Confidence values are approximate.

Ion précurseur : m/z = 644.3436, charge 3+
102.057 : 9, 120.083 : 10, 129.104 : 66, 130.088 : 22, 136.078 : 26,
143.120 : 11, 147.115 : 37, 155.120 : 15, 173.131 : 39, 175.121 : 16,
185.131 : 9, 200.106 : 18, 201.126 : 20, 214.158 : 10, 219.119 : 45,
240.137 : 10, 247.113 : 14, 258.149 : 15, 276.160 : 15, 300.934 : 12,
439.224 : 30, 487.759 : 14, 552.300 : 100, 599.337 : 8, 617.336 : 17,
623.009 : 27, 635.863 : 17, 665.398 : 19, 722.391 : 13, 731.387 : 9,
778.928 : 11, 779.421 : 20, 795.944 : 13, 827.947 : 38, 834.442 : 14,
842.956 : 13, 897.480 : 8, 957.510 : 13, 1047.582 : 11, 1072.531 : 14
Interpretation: M(ox)VQKLDKDEYLIYEK
Confidence: confident, 99%
Theoretical neutral mass: 1929.9758 Da
Precursor error: +17.2 ppm
Matched intensity: 63%
Backbone bonds with an ion: 10 of 14
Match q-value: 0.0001
Observed mass: 1930.009 Da
Order not shown by the fragments: M1-V2, K4-D6, E9-Y10
Ions assigned: {"y4": 552.300, "y1-H2O": 129.104, "a2": 219.119, "y1": 147.115, "y3": 439.224, "p-CH4SO 3+": 623.009, "imm(Y)": 136.078, "y1-NH3": 130.088, "y5": 665.398, "y2-H2O": 258.149, "y2": 276.160, "b8 2+": 487.759, "y13-NH3 2+": 834.442, "y8": 1072.531, "b2": 247.113, "y13 2+": 842.956, "y7": 957.510, "y12 2+": 778.928, "b6": 731.387, "imm(E)": 102.057, "b5-NH3": 599.337}

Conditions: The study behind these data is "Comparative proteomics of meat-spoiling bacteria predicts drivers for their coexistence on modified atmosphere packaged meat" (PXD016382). Five meat-spoiling bacteria (Brochothrix thermosphacta and four lactic acid bacteria of the genera Carnobacterium and Leuconostoc) were grown in a meat simulation medium under constant aeration with air, 100% N2, 30% CO2/70% O2 or 30% CO2/70% N2. The study asks how oxygen and carbon dioxide reshape each species' proteome, using label-free quantitative proteomics of exponential-phase cells from triplicate cultures. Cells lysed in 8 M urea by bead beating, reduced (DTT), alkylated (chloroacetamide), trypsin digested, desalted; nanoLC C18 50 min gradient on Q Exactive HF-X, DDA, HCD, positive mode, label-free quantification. The sample: material: bacterial cells; medium: meat simulation medium; time: exponential growth phase. The digest was prepared with trypsin. Tandem mass spectra were obtained on Q Exactive HF-X by means of HCD fragmentation.